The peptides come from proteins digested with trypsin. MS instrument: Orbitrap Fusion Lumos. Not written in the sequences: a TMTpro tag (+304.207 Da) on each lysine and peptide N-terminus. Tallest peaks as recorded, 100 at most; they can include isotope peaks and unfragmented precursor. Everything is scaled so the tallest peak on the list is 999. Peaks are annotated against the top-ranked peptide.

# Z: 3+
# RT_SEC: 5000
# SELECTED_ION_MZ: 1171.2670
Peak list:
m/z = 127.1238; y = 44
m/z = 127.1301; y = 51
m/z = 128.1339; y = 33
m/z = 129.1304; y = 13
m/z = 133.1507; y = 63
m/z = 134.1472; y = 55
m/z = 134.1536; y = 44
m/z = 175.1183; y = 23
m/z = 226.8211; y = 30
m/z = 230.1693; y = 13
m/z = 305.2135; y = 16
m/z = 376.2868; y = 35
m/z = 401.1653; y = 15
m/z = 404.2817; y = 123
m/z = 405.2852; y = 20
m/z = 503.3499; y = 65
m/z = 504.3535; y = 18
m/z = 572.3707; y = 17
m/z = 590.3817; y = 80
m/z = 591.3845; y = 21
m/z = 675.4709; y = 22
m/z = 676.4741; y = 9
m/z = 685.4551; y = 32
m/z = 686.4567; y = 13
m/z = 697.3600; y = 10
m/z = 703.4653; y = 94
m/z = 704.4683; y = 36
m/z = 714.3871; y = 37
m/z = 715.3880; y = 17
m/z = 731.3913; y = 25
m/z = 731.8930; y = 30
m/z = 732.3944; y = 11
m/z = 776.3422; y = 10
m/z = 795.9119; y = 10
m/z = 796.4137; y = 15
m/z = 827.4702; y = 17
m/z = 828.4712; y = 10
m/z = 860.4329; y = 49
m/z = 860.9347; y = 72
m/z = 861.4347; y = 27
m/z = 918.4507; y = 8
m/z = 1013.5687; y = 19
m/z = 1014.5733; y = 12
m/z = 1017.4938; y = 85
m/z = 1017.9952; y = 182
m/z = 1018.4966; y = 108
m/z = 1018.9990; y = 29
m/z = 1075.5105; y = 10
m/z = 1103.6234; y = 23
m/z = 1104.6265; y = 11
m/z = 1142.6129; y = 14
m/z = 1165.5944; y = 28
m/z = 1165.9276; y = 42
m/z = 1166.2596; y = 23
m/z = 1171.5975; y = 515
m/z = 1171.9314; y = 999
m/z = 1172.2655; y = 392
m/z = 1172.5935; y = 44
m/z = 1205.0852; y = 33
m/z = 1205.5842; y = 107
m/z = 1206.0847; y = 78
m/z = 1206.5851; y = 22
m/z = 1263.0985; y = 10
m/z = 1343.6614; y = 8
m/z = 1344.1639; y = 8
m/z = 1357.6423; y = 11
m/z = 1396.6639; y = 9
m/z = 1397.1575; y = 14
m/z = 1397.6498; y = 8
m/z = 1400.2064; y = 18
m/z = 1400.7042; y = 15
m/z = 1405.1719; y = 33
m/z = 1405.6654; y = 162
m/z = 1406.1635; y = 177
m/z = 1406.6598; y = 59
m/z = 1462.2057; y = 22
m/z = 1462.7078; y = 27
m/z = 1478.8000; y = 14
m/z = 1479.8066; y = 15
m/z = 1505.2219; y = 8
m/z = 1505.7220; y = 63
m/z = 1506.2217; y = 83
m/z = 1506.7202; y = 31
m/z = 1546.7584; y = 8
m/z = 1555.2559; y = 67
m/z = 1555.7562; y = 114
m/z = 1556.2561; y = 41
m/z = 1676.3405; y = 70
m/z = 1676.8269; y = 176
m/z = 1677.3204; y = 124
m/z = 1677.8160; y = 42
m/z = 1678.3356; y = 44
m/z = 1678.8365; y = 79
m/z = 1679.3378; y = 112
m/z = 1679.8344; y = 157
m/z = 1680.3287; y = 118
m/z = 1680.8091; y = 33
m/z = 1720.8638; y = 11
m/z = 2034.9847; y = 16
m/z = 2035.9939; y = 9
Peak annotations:
y1 +R 175.1183
y7 714.3871
y8 +L 827.4702
y10 +SV 1013.5687
y11 +E 1142.6129
y13^2 +YR 731.3913
y14^2 +E 795.9119
y15^2 +E 860.4329
y18^2 +AQD 1017.4938
y21^2 +IFD 1205.0852
y25^2 1405.1719
y27^2 +SL 1505.2219
b1 +V 404.2817
b2 +V 503.3499
b3 +S 590.3817
b4 +L 703.4653
b8 1103.6234
b11 +IFD 1478.8000
y7-NH3 697.3600
b3-H2O 572.3707
b4-H2O 685.4551
a1 376.2868
a4 675.4709
prec-NH3^3 1165.5944
internal PSTD 401.1653
tag ion 305.2135
reporter ion 127.1238
reporter ion 127.1301
reporter ion 128.1339
reporter ion 129.1304
reporter ion 133.1507
reporter ion 134.1472
reporter ion 134.1536
b1+i 405.2852
b2+i 504.3535
b3+i 591.3845
a4+i 676.4741
b4-H2O+i 686.4567
b4+i 704.4683
y7+i 715.3880
y13^2+i 731.8930
y13^2+2i 732.3944
y14^2+i 796.4137
y8+i 828.4712
y15^2+i 860.9347
y15^2+2i 861.4347
y10+i 1014.5733
y18^2+i 1017.9952
y18^2+2i 1018.4966
y18^2+3i 1018.9990
b8+i 1104.6265
prec-NH3^3+i 1165.9276
prec-NH3^3+2i 1166.2596
b11+i 1479.8066
Peptide: VVSLPSTDIFDAQDEEYRESVLPSNVAAR
Match probability: 0.99
Modifications: only the fixed ones
Formula: C147[13C]7H244N38[15N]2O53
Precursor error: -0.3 ppm
Cleavages seen: 14 of 28